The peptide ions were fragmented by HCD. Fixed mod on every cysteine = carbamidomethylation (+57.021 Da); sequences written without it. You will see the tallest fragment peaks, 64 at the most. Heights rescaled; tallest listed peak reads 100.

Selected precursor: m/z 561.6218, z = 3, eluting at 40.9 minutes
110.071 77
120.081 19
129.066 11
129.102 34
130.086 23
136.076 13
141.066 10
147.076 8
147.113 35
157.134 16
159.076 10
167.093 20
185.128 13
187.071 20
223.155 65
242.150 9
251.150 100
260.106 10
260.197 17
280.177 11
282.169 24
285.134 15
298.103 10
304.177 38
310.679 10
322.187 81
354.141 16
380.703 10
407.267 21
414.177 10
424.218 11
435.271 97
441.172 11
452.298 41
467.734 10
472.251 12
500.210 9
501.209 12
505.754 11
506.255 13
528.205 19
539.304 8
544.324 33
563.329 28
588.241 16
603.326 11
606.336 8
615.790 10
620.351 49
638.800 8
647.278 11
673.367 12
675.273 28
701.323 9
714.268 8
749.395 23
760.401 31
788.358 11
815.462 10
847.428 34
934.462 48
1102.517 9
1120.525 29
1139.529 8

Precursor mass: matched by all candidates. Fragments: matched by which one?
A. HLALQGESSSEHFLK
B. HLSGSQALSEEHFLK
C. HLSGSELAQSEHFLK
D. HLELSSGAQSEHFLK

A - HLALQGESSSEHFLK.

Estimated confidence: almost certain, 99%
Ions assigned: 110.07 [imm H] | 120.08 [imm F] | 129.10 [y1-18] | 130.09 [y1-17] | 147.11 [y1] | 157.13 [int. LA-28] | 159.08 [int. GE-28] | 185.13 [int. LA] | 187.07 [int. GE] | 223.16 [a2] | 242.15 [int. LQ] | 251.15 [b2] | 260.20 [y2] | 282.17 [b5^2+] | 285.13 [int. HF] | 304.18 [b3-18] | 310.68 [b6^2+] | 322.19 [b3] | 354.14 [int. SEH] | 380.70 [y6^2+] | 407.27 [y3] | 414.18 [int. EHF] | 424.22 [y7^2+] | 435.27 [b4] | 441.17 [int. SSEH] | 467.73 [y8^2+] | 501.21 [int. SEHF] | 544.32 [y4] | 563.33 [b5] | 603.33 [b6-17] | 615.79 [y11-18^2+] | 620.35 [b6] | 638.80 [b12^2+] | 673.37 [y5] | 749.40 [b7] | 760.40 [y6] | 847.43 [y7] | 934.46 [y8] | 1102.52 [y10-18] | 1120.53 [y10] | 1139.53 [b11]